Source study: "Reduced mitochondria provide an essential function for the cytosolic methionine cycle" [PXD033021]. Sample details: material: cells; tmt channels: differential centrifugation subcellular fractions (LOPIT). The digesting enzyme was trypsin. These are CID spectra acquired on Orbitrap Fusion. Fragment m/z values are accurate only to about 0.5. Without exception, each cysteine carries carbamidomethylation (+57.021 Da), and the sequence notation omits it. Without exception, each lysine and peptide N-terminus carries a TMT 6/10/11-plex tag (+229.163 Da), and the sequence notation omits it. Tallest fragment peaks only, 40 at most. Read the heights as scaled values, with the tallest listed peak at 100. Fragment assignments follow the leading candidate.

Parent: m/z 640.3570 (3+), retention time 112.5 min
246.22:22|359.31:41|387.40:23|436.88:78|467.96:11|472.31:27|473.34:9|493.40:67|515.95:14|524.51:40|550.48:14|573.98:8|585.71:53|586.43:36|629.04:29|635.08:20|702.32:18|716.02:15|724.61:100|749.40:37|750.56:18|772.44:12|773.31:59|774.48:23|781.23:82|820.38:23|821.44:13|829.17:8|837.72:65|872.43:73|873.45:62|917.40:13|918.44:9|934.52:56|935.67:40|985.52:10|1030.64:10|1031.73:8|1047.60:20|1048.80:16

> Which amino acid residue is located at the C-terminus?
R, arginine.

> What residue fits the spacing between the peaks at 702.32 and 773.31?
The residue mass of alanine (A) is 71.04, which matches the gap of 70.99.

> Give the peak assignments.
  246.22 y2
  359.31 y3
  472.31 y4
  749.40 y6
  820.38 y7
  934.52 y8
  467.96 y8^2
  1047.60 y9
  524.51 y9^2
  573.98 y10^2
  702.32 b5
  773.31 b6
  387.40 b6^2
  872.43 b7
  436.88 b7^2
  985.52 b8
  493.40 b8^2
  550.48 b9^2
  585.71 b10^2
  724.61 b12^2
  781.23 b13^2
  837.72 b14^2
  473.34 y4 M+1
  750.56 y6 M+1
  774.48 b6 M+1
  821.44 y7 M+1
  935.67 y8 M+1
  1048.80 y9 M+1

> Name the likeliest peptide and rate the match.
* NVSGDAVLNANYILAR [99%]

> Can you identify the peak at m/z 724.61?
For m/z 724.61, the assignment is b12^2: the first 12 residues (NVSGDAVLNANY), charge 2+.

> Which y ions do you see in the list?
y2, y3, y4, y6, y7, y8, y9 and y10.

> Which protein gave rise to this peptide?
glycine dehydrogenase (aminomethyl-transferring) (B0F466), residues 369 to 384 (other genes whose proteins hold it: 1).

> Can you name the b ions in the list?
b5, b6, b7, b8, b9, b10, b12, b13 and b14.